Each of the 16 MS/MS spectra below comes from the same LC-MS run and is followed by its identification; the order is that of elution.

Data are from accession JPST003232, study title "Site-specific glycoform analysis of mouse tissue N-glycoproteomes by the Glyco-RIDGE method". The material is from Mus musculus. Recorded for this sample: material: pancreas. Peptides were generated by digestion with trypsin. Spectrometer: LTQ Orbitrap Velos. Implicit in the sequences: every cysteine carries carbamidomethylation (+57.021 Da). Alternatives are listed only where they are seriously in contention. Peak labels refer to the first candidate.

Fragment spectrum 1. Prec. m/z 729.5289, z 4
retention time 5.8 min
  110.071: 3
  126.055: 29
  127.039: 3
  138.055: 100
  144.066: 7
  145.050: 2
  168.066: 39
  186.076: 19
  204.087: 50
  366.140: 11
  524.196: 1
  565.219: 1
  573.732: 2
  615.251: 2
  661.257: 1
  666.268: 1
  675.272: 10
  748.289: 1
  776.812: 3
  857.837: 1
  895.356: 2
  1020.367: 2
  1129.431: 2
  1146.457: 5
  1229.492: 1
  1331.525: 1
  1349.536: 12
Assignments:
  524.196 y4
  661.257 y5 +H
  748.289 y6 +S
  895.356 y7 +F
  138.055 ox HexNAc fragment
  144.066 ox HexNAc fragment
  168.066 ox HexNAc-2H2O
  186.076 ox HexNAc-H2O
  204.087 ox HexNAc
  366.140 ox HexHexNAc
  573.732 Y0++
  675.272 Y1++
  776.812 Y2++
  857.837 Y3++
  1146.457 Y0
  1349.536 Y1
  110.071 imm H
ID: HNFSHCCGK plus an N-glycan near 1769 Da; its composition is open (highly likely)
Observed mass: 2914.086 Da

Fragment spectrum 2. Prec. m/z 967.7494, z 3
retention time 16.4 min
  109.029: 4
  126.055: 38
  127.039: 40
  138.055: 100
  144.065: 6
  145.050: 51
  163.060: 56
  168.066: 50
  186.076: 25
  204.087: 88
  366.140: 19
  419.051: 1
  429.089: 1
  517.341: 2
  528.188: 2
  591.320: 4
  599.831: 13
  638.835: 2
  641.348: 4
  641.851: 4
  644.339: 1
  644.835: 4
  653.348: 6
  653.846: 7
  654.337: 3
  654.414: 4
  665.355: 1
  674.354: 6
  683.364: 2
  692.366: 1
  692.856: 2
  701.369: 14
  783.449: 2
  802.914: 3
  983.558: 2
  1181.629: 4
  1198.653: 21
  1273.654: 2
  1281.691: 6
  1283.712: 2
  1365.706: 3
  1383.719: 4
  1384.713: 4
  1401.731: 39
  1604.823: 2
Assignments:
  517.341 y4
  654.414 y5 +H
  783.449 y6 +E
  983.558 y8 +SL
  138.055 ox HexNAc fragment
  144.065 ox HexNAc fragment
  168.066 ox HexNAc-2H2O
  186.076 ox HexNAc-H2O
  204.087 ox HexNAc
  366.140 ox HexHexNAc
  528.188 ox Hex2HexNAc
  599.831 Y0++
  701.369 Y1++
  802.914 Y2++
  1198.653 Y0
  1401.731 Y1
  1604.823 Y2
ID: N[+1702.5813]TSLEHTRLK (highly likely)
Organism: Mus musculus | Observed mass: 2900.226 Da

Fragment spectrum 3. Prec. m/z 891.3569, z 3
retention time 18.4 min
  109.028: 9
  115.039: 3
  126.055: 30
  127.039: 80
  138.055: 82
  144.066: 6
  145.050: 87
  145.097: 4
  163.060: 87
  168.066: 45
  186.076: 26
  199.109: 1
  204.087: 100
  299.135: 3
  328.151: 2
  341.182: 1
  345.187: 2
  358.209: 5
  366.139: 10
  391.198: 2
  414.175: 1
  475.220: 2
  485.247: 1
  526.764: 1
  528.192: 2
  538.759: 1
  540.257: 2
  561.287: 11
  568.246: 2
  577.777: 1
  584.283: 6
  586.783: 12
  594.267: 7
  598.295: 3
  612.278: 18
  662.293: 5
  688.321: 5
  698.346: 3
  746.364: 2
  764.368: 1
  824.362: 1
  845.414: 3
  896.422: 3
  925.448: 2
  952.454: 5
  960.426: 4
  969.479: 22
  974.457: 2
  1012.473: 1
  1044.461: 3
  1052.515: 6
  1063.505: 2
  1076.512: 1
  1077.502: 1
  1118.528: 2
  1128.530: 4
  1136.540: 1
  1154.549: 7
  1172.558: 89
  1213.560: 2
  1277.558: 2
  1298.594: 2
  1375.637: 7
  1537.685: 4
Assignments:
  358.209 y3 +PNK
  199.109 b2 +TP
  328.151 b3 +E
  475.220 b4 +F
  612.278 b5 +H
  341.182 y3-NH3
  594.267 b5-H2O
  584.283 a5
  138.055 ox HexNAc fragment
  144.066 ox HexNAc fragment
  168.066 ox HexNAc-2H2O
  186.076 ox HexNAc-H2O
  204.087 ox HexNAc
  366.139 ox HexHexNAc
  485.247 Y0++
  528.192 ox Hex2HexNAc
  586.783 Y1++
  688.321 Y2++
  969.479 Y0
  1172.558 Y1
  1375.637 Y2
  1537.685 Y3
  414.175 internal-EFH
ID: TPEFHPN[+1702.5813]K (highly likely)
Organism: Mus musculus | Observed mass: 2671.049 Da

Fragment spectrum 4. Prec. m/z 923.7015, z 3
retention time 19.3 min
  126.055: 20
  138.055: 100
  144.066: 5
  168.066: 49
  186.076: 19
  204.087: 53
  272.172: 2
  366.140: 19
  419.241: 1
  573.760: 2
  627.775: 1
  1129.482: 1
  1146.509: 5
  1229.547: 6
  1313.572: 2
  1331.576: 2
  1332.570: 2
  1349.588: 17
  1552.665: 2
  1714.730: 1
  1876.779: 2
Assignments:
  272.172 y2 +PR
  419.241 y3 +F
  138.055 ox HexNAc fragment
  144.066 ox HexNAc fragment
  168.066 ox HexNAc-2H2O
  186.076 ox HexNAc-H2O
  204.087 ox HexNAc
  366.140 ox HexHexNAc
  573.760 Y0++
  1146.509 Y0
  1349.588 Y1
  1552.665 Y2
  1714.730 Y3
  1876.779 Y4
ID: N[+1622.5816]CSTQHFPR (highly likely)
Organism: Mus musculus | Observed mass: 2768.083 Da

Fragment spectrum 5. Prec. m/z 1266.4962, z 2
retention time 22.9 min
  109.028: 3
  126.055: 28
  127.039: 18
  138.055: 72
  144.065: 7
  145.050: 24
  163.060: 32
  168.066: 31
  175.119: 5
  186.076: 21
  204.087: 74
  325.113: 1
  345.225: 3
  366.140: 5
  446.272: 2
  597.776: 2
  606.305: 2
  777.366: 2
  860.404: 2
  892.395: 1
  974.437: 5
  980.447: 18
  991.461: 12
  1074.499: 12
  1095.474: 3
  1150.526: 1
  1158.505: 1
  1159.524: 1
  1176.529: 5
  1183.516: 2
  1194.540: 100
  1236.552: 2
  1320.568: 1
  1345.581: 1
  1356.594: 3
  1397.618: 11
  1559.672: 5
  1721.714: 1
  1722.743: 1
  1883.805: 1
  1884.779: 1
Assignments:
  175.119 y1 +R
  345.225 y3 +GL
  446.272 y4 +T
  606.305 y5 +C
  777.366 y7 +GN
  892.395 y8 +D
  138.055 ox HexNAc fragment
  144.065 ox HexNAc fragment
  168.066 ox HexNAc-2H2O
  186.076 ox HexNAc-H2O
  204.087 ox HexNAc
  366.140 ox HexHexNAc
  597.776 Y1++
  991.461 Y0
  1194.540 Y1
  1397.618 Y2
  1559.672 Y3
  1721.714 Y4
ID: VDGN[+1540.5285]CTGLR (highly likely)
Observed mass: 2530.978 Da

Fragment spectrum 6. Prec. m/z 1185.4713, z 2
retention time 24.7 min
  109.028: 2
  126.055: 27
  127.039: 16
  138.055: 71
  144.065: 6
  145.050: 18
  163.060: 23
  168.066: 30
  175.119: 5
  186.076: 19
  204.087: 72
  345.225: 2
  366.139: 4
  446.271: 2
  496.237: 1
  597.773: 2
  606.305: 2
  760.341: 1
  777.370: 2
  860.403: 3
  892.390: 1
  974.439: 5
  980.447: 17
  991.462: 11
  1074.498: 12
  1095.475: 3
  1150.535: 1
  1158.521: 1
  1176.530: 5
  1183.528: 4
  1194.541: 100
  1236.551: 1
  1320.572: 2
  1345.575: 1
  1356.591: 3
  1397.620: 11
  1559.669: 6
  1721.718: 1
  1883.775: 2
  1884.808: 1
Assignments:
  175.119 y1 +R
  345.225 y3 +GL
  446.271 y4 +T
  606.305 y5 +C
  777.370 y7 +GN
  892.390 y8 +D
  760.341 y7-NH3
  138.055 ox HexNAc fragment
  144.065 ox HexNAc fragment
  168.066 ox HexNAc-2H2O
  186.076 ox HexNAc-H2O
  204.087 ox HexNAc
  366.139 ox HexHexNAc
  496.237 Y0++
  597.773 Y1++
  991.462 Y0
  1194.541 Y1
  1397.620 Y2
  1559.669 Y3
  1721.718 Y4
  1883.775 Y5
ID: VDGN[+1378.4757]CTGLR (highly likely)
Observed mass: 2368.928 Da

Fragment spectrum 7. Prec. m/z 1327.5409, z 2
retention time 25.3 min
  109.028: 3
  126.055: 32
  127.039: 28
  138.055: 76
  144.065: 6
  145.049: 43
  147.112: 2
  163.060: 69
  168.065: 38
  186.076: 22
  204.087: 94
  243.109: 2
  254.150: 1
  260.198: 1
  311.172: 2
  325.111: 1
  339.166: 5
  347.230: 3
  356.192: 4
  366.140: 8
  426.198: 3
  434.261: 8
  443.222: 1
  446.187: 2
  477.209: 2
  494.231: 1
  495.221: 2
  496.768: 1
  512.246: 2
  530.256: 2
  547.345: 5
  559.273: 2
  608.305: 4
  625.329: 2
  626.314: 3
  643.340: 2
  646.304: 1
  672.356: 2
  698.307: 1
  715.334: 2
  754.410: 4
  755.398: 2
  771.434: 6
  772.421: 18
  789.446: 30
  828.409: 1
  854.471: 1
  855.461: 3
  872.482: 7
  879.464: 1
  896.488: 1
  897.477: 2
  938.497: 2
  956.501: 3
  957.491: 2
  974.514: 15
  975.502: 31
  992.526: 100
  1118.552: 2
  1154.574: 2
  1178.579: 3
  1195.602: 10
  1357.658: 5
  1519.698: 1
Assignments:
  147.112 y1 +K
  260.198 y2 +I
  347.230 y3 +S
  434.261 y4 +S
  547.345 y5 +L
  243.109 b2 +QN
  356.192 b3 +L
  443.222 b4 +S
  530.256 b5 +S
  643.340 b6 +I
  339.166 b3-NH3
  426.198 b4-NH3
  512.246 b5-H2O
  625.329 b6-H2O
  626.314 b6-NH3
  138.055 ox HexNAc fragment
  144.065 ox HexNAc fragment
  168.065 ox HexNAc-2H2O
  186.076 ox HexNAc-H2O
  204.087 ox HexNAc
  366.140 ox HexHexNAc
  496.768 Y1++
  789.446 Y0
  992.526 Y1
  1195.602 Y2
  1357.658 Y3
  1519.698 Y4
ID: QN[+1864.6342]LSSIK (highly likely)
Organism: Mus musculus | Observed mass: 2653.067 Da

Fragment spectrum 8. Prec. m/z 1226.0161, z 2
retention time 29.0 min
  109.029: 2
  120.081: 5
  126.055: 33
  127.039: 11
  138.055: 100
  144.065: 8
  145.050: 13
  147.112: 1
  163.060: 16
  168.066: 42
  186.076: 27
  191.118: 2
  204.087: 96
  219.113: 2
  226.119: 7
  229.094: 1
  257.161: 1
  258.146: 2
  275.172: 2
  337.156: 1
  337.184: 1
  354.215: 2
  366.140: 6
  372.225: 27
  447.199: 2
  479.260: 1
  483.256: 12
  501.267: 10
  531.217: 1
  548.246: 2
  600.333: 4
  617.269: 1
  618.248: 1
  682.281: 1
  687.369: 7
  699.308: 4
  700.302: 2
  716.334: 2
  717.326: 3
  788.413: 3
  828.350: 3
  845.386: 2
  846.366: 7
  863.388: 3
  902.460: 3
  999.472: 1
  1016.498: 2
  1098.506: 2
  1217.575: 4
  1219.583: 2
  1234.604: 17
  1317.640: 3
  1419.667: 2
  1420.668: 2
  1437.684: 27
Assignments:
  147.112 y1 +K
  275.172 y2 +Q
  372.225 y3 +P
  501.267 y4 +E
  600.333 y5 +V
  687.369 y6 +S
  788.413 y7 +T
  902.460 y8 +N
  1016.498 y9 +N
  219.113 b2 +FA
  447.199 b4 +NN
  548.246 b5 +T
  863.388 b8 +SVE
  257.161 y2-H2O
  258.146 y2-NH3
  354.215 y3-H2O
  483.256 y4-H2O
  999.472 y9-NH3
  531.217 b5-NH3
  617.269 b6-H2O
  618.248 b6-NH3
  716.334 b7-H2O
  717.326 b7-NH3
  845.386 b8-H2O
  846.366 b8-NH3
  191.118 a2
  138.055 ox HexNAc fragment
  144.065 ox HexNAc fragment
  168.066 ox HexNAc-2H2O
  186.076 ox HexNAc-H2O
  204.087 ox HexNAc
  366.140 ox HexHexNAc
  1234.604 Y0
  1437.684 Y1
  226.119 internal-PQ
  229.094 internal-NN
  120.081 imm F
ID: FANNTSVEPQK with an N-glycan of composition HexNAc2Hex5 (+1216.423 Da) (unlocalised) (highly likely)
Observed mass: 2450.018 Da

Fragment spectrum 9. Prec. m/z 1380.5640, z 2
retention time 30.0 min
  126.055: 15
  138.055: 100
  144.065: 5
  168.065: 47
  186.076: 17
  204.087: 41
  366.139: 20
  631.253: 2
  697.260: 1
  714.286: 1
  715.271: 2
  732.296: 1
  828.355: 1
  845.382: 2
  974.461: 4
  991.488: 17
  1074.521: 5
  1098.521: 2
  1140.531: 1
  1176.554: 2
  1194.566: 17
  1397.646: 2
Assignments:
  631.253 b6
  732.296 b7 +T
  845.382 b8 +L
  714.286 b7-H2O
  715.271 b7-NH3
  828.355 b8-NH3
  138.055 ox HexNAc fragment
  144.065 ox HexNAc fragment
  168.065 ox HexNAc-2H2O
  186.076 ox HexNAc-H2O
  204.087 ox HexNAc
  366.139 ox HexHexNAc
  991.488 Y0
  1194.566 Y1
  1397.646 Y2
ID: LGACNDTLK carrying about 1769 Da of N-glycan of unsettled composition (highly likely)
Observed mass: 2759.113 Da

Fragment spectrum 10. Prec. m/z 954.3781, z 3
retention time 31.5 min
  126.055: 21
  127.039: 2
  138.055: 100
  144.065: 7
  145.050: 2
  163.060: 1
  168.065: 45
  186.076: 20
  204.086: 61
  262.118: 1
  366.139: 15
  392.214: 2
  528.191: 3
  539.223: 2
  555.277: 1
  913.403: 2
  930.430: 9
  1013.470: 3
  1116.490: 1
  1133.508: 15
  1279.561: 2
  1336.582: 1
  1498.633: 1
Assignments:
  392.214 y4
  555.277 y5 +Y
  262.118 b2 +NF
  539.223 b4 +NY
  138.055 ox HexNAc fragment
  144.065 ox HexNAc fragment
  168.065 ox HexNAc-2H2O
  186.076 ox HexNAc-H2O
  204.086 ox HexNAc
  366.139 ox HexHexNAc
  528.191 ox Hex2HexNAc
  930.430 Y0
  1133.508 Y1
  1279.561 Y1+Fuc
  1336.582 Y2
  1498.633 Y3
ID: NFN[+1930.6923]YSASK (highly likely)
Organism: Mus musculus | Observed mass: 2860.112 Da

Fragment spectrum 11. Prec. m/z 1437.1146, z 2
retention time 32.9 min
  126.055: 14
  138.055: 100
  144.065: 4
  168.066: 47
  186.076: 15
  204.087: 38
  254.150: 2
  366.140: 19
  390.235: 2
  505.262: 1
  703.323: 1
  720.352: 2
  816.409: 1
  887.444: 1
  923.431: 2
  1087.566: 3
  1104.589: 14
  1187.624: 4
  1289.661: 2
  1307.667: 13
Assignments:
  390.235 y4
  505.262 y5 +D
  720.352 y7 +TN
  816.409 b8
  887.444 b9 +A
  703.323 y7-NH3
  254.150 b3-H2O
  138.055 ox HexNAc fragment
  144.065 ox HexNAc fragment
  168.066 ox HexNAc-2H2O
  186.076 ox HexNAc-H2O
  204.087 ox HexNAc
  366.140 ox HexHexNAc
  1104.589 Y0
  1307.667 Y1
ID: LSAITNDTAAK with an N-glycan of about 1769 Da, composition not settled (highly likely)
Observed mass: 2872.215 Da

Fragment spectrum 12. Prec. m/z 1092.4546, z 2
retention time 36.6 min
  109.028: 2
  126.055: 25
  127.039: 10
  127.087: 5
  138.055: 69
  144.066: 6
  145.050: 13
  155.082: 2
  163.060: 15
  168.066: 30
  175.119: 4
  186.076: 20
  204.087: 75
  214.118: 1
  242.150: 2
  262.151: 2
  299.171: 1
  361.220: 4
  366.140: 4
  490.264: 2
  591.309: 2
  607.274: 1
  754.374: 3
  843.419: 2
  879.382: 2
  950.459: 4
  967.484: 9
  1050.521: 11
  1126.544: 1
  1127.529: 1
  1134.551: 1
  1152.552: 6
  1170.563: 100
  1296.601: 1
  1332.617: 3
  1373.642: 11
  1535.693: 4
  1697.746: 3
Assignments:
  175.119 y1 +R
  262.151 y2 +S
  361.220 y3 +V
  490.264 y4 +E
  591.309 y5 +T
  754.374 y6 +Y
  214.118 b2 +VN
  607.274 b5 +YTE
  138.055 ox HexNAc fragment
  144.066 ox HexNAc fragment
  168.066 ox HexNAc-2H2O
  186.076 ox HexNAc-H2O
  204.087 ox HexNAc
  366.140 ox HexHexNAc
  967.484 Y0
  1170.563 Y1
  1373.642 Y2
  1535.693 Y3
  1697.746 Y4
ID: VN[+1216.4229]YTEVSR (highly likely)
Organism: Mus musculus | Observed mass: 2182.895 Da

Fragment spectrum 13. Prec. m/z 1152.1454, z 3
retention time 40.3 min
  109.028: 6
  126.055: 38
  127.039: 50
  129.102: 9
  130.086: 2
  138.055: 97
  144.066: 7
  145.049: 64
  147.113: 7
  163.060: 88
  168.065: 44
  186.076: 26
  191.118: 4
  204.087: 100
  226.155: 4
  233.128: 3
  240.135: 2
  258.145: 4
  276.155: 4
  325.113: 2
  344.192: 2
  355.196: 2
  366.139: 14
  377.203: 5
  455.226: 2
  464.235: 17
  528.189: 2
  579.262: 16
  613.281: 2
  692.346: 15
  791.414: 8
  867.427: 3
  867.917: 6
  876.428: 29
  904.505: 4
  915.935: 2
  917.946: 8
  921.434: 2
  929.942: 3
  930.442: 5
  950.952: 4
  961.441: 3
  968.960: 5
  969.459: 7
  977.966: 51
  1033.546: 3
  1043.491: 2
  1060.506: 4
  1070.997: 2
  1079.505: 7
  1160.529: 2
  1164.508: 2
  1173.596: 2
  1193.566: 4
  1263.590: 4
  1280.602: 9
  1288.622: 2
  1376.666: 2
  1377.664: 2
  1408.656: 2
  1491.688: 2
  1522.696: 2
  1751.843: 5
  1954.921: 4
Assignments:
  147.113 y1 +K
  276.155 y2 +E
  377.203 y3 +T
  464.235 y4 +S
  579.262 y5 +D
  692.346 y6 +I
  791.414 y7 +V
  904.505 y8 +L
  1033.546 y9 +E
  1193.566 y10 +C
  1280.602 y11 +S
  1408.656 y12 +Q
  1522.696 y13 +N
  344.192 b3 +KTN
  961.441 b8
  1060.506 b9 +V
  1173.596 b10 +I
  1288.622 b11 +D
  129.102 y1-H2O
  130.086 y1-NH3
  258.145 y2-H2O
  455.226 b4-NH3
  1043.491 b9-NH3
  138.055 ox HexNAc fragment
  144.066 ox HexNAc fragment
  168.065 ox HexNAc-2H2O
  186.076 ox HexNAc-H2O
  204.087 ox HexNAc
  366.139 ox HexHexNAc
  528.189 ox Hex2HexNAc
  876.428 Y0++
  977.966 Y1++
  1079.505 Y2++
  1160.529 Y3++
  1751.843 Y0
  1954.921 Y1
ID: KTN[+1702.5813]QSCELVIDSTEK (highly likely)
Organism: Mus musculus | Observed mass: 3453.414 Da

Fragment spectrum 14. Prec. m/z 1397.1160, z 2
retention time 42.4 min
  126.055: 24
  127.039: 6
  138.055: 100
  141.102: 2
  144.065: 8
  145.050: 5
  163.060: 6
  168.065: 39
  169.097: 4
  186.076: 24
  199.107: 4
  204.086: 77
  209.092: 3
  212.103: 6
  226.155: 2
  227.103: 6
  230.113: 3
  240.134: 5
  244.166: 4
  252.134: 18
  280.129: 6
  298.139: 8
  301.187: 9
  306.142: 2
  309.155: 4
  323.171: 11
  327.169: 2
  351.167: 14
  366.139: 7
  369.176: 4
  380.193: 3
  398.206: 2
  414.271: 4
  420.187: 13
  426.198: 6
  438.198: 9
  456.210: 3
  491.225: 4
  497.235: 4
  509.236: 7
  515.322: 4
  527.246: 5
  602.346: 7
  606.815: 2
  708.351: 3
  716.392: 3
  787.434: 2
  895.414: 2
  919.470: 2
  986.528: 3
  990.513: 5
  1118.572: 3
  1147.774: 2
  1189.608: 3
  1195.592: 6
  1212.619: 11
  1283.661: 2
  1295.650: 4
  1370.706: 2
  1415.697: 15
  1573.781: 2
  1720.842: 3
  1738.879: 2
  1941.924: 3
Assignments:
  244.166 y2 +PK
  301.187 y3 +G
  414.271 y4 +L
  515.322 y5 +T
  602.346 y6 +S
  716.392 y7 +N
  787.434 y8 +A
  986.528 y10 +AQ
  1212.619 y12 +PE
  606.815 y12++
  1283.661 y13 +A
  1370.706 y14 +S
  227.103 b2 +EP
  298.139 b3 +A
  369.176 b4 +A
  456.210 b5 +S
  527.246 b6 +A
  226.155 y2-H2O
  1195.592 y12-NH3
  209.092 b2-H2O
  280.129 b3-H2O
  351.167 b4-H2O
  438.198 b5-H2O
  509.236 b6-H2O
  199.107 a2
  138.055 ox HexNAc fragment
  144.065 ox HexNAc fragment
  168.065 ox HexNAc-2H2O
  186.076 ox HexNAc-H2O
  204.086 ox HexNAc
  366.139 ox HexHexNAc
  1738.879 Y0
  1941.924 Y1
  141.102 internal-PA-CO
  169.097 internal-PA
  212.103 internal-AAS-H2O
  230.113 internal-AAS
  240.134 internal-PAA
  327.169 internal-PAAS
  398.206 internal-PAASA
  426.198 internal-PEAQ
  497.235 internal-PEAQA
ID: EPAASAPEAQAN[+1054.3700]STLGPK (highly likely)
Organism: Mus musculus | Observed mass: 2792.217 Da

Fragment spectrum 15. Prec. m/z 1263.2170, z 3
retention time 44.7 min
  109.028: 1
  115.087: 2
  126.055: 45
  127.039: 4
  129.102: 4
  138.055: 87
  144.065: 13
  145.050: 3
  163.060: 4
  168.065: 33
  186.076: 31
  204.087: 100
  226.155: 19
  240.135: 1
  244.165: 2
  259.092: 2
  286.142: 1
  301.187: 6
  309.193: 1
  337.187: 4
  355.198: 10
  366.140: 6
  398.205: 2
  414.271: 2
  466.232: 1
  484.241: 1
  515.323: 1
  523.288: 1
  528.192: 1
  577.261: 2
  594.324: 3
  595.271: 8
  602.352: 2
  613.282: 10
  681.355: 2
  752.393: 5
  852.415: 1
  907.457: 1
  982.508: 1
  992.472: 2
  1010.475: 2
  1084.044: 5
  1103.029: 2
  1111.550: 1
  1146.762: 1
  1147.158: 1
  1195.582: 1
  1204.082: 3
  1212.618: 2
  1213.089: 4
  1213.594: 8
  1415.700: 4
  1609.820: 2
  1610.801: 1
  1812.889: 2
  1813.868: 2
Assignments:
  244.165 y2 +PK
  301.187 y3 +G
  414.271 y4 +L
  515.323 y5 +T
  602.352 y6 +S
  1212.618 y12
  1609.820 y17
  982.508 y20++ +PKE
  259.092 b2 +EE
  484.241 b4 +PK
  613.282 b5 +E
  852.415 b8 +PAA
  1010.475 b10 +SA
  129.102 y1-H2O
  226.155 y2-H2O
  466.232 b4-H2O
  595.271 b5-H2O
  992.472 b10-H2O
  138.055 ox HexNAc fragment
  144.065 ox HexNAc fragment
  168.065 ox HexNAc-2H2O
  186.076 ox HexNAc-H2O
  204.087 ox HexNAc
  366.140 ox HexHexNAc
  528.192 ox Hex2HexNAc
  1111.550 Y0++
  1213.089 Y1++
  240.135 internal-PAA
  337.187 internal-EPK-H2O
  355.198 internal-EPK
  398.205 internal-PAASA
  523.288 internal-PKEPA
  594.324 internal-PKEPAA
  1213.594 Y1++ M+1
ID: EEPKEPAASAPEAQANSTLGPK carrying about 1566 Da of N-glycan of unsettled composition (highly likely)
Observed mass: 3786.629 Da

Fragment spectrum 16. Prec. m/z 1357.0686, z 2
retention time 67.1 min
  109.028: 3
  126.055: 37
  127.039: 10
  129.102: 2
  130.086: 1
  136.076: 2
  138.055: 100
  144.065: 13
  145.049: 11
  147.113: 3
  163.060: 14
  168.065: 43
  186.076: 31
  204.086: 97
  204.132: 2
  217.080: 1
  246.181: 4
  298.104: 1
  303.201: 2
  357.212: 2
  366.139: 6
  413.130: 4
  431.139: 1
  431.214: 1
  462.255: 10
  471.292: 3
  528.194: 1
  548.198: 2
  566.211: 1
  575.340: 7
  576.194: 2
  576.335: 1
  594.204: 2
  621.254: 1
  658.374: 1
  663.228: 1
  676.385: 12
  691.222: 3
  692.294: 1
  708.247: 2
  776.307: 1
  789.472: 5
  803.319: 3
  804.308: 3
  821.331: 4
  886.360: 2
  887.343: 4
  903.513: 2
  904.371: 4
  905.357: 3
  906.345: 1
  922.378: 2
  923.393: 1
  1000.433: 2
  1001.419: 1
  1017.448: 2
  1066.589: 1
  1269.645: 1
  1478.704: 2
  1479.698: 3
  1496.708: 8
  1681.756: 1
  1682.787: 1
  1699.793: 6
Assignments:
  147.113 y1 +K
  246.181 y2 +V
  462.255 y4 +SE
  575.340 y5 +I
  676.385 y6 +T
  789.472 y7 +L
  903.513 y8 +N
  431.139 b4
  594.204 b5 +Y
  708.247 b6 +N
  821.331 b7 +L
  922.378 b8 +T
  129.102 y1-H2O
  130.086 y1-NH3
  357.212 y3-H2O
  658.374 y6-H2O
  298.104 b3-H2O
  413.130 b4-H2O
  576.194 b5-H2O
  691.222 b6-NH3
  803.319 b7-H2O
  804.308 b7-NH3
  904.371 b8-H2O
  905.357 b8-NH3
  1017.448 b9-H2O
  566.211 a5
  138.055 ox HexNAc fragment
  144.065 ox HexNAc fragment
  168.065 ox HexNAc-2H2O
  186.076 ox HexNAc-H2O
  204.086 ox HexNAc
  366.139 ox HexHexNAc
  528.194 ox Hex2HexNAc
  1496.708 Y0
  1699.793 Y1
  217.080 internal-SE
  431.214 internal-TISE
  136.076 imm Y
ID: EADDYN[+1216.4229]LTISEVK (highly likely)
Organism: Mus musculus | Observed mass: 2712.123 Da